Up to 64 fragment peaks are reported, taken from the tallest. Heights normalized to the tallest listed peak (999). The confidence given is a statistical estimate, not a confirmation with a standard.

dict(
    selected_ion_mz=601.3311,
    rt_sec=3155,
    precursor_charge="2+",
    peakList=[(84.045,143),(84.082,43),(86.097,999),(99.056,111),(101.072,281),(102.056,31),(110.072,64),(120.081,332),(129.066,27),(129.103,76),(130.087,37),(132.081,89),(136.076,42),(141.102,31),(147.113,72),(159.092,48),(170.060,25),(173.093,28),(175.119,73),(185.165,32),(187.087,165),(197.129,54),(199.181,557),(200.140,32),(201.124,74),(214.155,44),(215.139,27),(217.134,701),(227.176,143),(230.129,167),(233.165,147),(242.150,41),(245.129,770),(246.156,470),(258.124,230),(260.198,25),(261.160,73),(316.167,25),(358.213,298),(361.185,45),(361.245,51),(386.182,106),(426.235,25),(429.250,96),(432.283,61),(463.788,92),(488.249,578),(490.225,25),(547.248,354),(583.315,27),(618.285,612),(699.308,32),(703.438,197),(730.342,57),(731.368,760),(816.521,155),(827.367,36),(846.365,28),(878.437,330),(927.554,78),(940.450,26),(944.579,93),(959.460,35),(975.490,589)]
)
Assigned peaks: y1 175.119; y2 246.156; y3 361.185; y4 490.225; y5 547.248; y6 618.285; y7 731.368; y8 878.437; y9 975.490; y9^2 488.249; b2 227.176; a2 199.181; internal AG-CO 101.072; internal AG 129.066; internal PF-CO 217.134; internal FL-CO 233.165; internal LAG 242.150; internal PF 245.129; internal FL 261.160; internal IPF 358.213; internal PFLA 429.250; immonium E-H2O 84.045; immonium L/I 86.097; immonium E 102.056; immonium F 120.081
Candidate: LIPFLAGEDAR (0.99)
Bonds covered: 9 of 10
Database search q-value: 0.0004
Order not shown by the fragments: none
Likely interfering peptide: AWQIGTIATLK, 2+, precursor 601.35. Ions: y1 147.113; b2 258.124; y2 260.198; y3 361.245; b3 386.182; y4 432.283; y7 703.438; y8 816.521; y9 944.579

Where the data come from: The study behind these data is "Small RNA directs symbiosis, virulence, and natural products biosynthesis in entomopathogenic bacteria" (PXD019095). The analysed material came from Photorhabdus laumondii. Digestion: trypsin. The spectra were recorded on Q Exactive.